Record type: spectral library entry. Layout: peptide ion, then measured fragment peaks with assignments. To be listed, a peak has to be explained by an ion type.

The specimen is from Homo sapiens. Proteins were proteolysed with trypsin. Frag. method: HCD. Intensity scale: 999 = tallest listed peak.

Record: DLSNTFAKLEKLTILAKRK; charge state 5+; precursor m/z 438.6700
120.081 76 imm. F
129.102 179 y1-H2O
201.123 999 a2
202.082 201 int. SN
229.117 139 b2
303.217 41 y2
308.215 54 y5++
415.287 118 y7++
435.063 48 prec-H2O^5
471.825 65 y8++
502.345 228 y4
504.670 265 y13+++
553.695 223 y14+++
554.030 278 y14+++ isotope
587.379 382 y15+++
600.393 130 y10++
615.429 213 y5
654.394 48 y17+++
Reliability: 0.90

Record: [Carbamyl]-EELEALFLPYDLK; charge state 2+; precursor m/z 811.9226
120.081 364 imm. F
129.102 187 y1-H2O
136.076 126 imm. Y
147.113 174 y1
173.056 739 b1
183.150 111 int. LP-CO
211.144 274 int. LP
215.139 314 int. EL-CO
225.124 120 int. EL-H2O
233.164 235 int. LF-CO
243.134 268 int. EL
260.197 353 y2
261.160 124 int. LF
302.098 864 b2
314.171 139 int. LEA
372.177 138 int. ELE
374.209 167 int. LPY
375.225 204 y3
376.150 653 int. PYD
387.189 149 a3
415.181 515 b3
461.241 146 int. EALF
489.236 254 int. LPYD
538.290 71 y4
544.225 687 b4
615.262 581 b5
635.340 999 y5
728.351 156 b6
748.423 296 y6
895.502 184 y7
1008.587 101 y8
Reliability: 0.99